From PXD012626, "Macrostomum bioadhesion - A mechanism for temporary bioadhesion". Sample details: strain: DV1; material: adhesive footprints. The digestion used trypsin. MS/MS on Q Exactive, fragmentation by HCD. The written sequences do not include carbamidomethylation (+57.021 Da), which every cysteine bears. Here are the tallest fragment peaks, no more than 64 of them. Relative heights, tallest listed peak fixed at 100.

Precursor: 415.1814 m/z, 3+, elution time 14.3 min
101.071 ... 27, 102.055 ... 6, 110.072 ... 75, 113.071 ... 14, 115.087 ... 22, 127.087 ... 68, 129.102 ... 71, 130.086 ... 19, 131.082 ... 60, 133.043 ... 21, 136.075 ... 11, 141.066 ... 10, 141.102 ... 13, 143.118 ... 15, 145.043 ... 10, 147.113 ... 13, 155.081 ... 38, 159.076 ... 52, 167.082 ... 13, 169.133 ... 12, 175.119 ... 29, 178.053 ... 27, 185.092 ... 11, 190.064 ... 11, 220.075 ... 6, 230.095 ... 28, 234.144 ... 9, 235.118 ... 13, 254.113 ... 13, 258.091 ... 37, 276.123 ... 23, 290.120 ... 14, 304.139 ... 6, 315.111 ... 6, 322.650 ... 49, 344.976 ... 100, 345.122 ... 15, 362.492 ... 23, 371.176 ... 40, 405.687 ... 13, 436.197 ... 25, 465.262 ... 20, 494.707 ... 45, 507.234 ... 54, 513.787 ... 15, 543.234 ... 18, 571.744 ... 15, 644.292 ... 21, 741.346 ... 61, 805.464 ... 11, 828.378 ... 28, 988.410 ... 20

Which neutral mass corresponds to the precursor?
1242.522 Da; that is (m/z − 1.00728) times 3.

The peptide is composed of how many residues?
A total of 11 residues.

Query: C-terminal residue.
R = arginine.

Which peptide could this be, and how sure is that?
TGPCSPHATCR
Reliability: 0.99

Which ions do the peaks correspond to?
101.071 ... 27 unassigned, 102.055 ... 6 unassigned, 110.072 ... 75 imm H, 113.071 ... 14 unassigned, 115.087 ... 22 unassigned, 127.087 ... 68 internal GP-CO, 129.102 ... 71 unassigned, 130.086 ... 19 unassigned, 131.082 ... 60 a2, 133.043 ... 21 imm C(cam), 136.075 ... 11 unassigned, 141.066 ... 10 b2-H2O, 141.102 ... 13 unassigned, 143.118 ... 15 unassigned, 145.043 ... 10 unassigned, 147.113 ... 13 unassigned, 155.081 ... 38 internal GP, 159.076 ... 52 b2, 167.082 ... 13 internal SP-H2O, 169.133 ... 12 unassigned, 175.119 ... 29 y1, 178.053 ... 27 unassigned, 185.092 ... 11 internal SP, 190.064 ... 11 unassigned, 220.075 ... 6 unassigned, 230.095 ... 28 internal PC-CO, 234.144 ... 9 unassigned, 235.118 ... 13 internal PH, 254.113 ... 13 unassigned, 258.091 ... 37 internal PC, 276.123 ... 23 unassigned, 290.120 ... 14 unassigned, 304.139 ... 6 unassigned, 315.111 ... 6 internal GPC, 322.650 ... 49 y5^2, 344.976 ... 100 unassigned, 345.122 ... 15 internal PCS, 362.492 ... 23 y9^3, 371.176 ... 40 y6^2, 405.687 ... 13 y7-H2O^2, 436.197 ... 25 y3, 465.262 ... 20 unassigned, 494.707 ... 45 y8^2, 507.234 ... 54 y4, 513.787 ... 15 unassigned, 543.234 ... 18 y9^2, 571.744 ... 15 y10^2, 644.292 ... 21 y5, 741.346 ... 61 y6, 805.464 ... 11 unassigned, 828.378 ... 28 y7, 988.410 ... 20 y8